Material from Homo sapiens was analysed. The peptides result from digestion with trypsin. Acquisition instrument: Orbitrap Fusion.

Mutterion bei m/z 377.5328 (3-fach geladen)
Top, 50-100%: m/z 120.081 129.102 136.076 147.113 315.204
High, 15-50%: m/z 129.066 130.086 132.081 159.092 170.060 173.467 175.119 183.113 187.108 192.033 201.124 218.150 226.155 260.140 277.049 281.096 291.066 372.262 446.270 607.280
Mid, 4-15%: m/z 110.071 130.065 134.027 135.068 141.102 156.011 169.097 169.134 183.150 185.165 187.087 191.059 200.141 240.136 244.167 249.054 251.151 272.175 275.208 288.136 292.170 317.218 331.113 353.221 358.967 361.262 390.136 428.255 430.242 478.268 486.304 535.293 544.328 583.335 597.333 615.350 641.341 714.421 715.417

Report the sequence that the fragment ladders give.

In neutral form, the 3+ precursor at m/z 377.5328 has a mass of 1129.577 Da.

Reading from the C-terminal end, the y series starts at water plus a proton (19.018):
y1 147.113: +128.095 = K
y2 275.208: +128.095 = K
y3 372.262: +97.054 = P
y4 486.304: +114.042 = N
y5 615.350: +129.046 = E
y6 714.421: +99.071 = V
MH+ exceeds the last y ion by 416.16, corresponding to unidentified residues

These steps get as far as (416.16 Da)VENPKK, leaving the gaps open.

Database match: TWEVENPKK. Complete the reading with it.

Gap 416.16 -> TWE (416.170)
Calculated mass 1129.577 Da; observed 1129.577 Da.

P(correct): 99%
Fragment ions: {"y1-H2O": 129.102, "y1": 147.113, "y1-NH3": 130.086, "y3": 372.262, "a2": 260.140, "imm. W": 159.092, "y5": 615.350, "b2": 288.136, "y6": 714.421, "y5-H2O": 597.333, "y4": 486.304, "y2": 275.208}